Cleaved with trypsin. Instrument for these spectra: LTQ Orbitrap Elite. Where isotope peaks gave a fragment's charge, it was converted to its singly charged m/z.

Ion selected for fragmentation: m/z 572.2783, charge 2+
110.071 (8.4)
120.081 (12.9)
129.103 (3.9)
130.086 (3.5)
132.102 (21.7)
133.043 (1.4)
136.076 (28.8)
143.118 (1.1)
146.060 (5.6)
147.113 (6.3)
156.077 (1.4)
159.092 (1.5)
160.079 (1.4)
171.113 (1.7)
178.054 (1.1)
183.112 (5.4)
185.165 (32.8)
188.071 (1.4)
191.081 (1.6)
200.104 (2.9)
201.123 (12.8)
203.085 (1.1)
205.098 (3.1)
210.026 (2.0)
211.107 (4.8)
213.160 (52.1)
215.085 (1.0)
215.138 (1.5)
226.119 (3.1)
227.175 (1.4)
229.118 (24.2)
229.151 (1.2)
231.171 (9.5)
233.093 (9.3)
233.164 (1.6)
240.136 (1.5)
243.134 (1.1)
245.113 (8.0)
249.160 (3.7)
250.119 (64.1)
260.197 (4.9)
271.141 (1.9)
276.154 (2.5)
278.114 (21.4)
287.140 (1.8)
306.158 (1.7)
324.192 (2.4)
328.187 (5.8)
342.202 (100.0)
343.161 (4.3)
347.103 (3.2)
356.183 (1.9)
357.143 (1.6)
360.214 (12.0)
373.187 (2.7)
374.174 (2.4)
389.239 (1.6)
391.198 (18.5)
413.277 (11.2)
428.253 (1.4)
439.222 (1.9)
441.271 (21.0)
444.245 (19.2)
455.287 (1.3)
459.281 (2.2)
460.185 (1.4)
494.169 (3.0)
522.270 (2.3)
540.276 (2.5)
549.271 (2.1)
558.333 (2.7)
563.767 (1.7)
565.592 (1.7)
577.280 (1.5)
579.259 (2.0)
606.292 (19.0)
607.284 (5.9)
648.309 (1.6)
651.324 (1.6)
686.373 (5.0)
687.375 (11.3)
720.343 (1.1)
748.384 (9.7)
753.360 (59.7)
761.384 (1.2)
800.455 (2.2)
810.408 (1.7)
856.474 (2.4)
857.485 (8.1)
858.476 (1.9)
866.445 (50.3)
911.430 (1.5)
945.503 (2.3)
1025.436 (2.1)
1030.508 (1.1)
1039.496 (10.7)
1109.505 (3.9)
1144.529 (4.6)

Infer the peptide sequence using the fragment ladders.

Precursor record: m/z 572.2783 | charge 2+ | neutral mass 1142.542 Da.

The y-ion series, read from the C-terminus, with a start of 19.018 (water plus a proton):
y1 147.113: +128.095 = K
y2 260.197: +113.084 = L/I
y3 389.239: +129.042 = E
y4 549.271: +160.032 = C(+57.02)
y5 606.292: +57.021 = G
y6 753.360: +147.068 = F
y7 866.445: +113.085 = L/I
Gap between the last y ion and the whole peptide (MH+): 277.10 = possibly N + Y (order not shown)

b ladder, read from the N-terminal end, beginning with a proton (1.007):
b2 278.114: +277.107 = possibly N + Y (order not shown)
b3 391.198: +113.084 = L/I

Combined: (277.107 Da)LFGC(cam)ELK. These steps give only the mass of each gap. L = Leu or Ile.

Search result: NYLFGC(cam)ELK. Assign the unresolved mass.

- NY: calculated 277.106, observed 277.107
The peptide's calculated mass is 1142.543 Da.

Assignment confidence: 99%
Explained peaks: 147.113 y1 +K, 260.197 y2 +L, 389.239 y3 +E, 549.271 y4 +C(cam), 606.292 y5 +G, 753.360 y6 +F, 866.445 y7 +L, 278.114 b2 +NY, 391.198 b3 +L, 129.103 y1-H2O, 130.086 y1-NH3, 373.187 b3-H2O, 374.174 b3-NH3, 577.280 b5-H2O, 250.119 a2, 563.767 precursor-NH3 2+, 347.103 GC(cam)E internal, 460.185 GC(cam)EL internal, 494.169 FGC(cam)E internal, 120.081 immonium F, 133.043 immonium C(cam), 136.076 immonium Y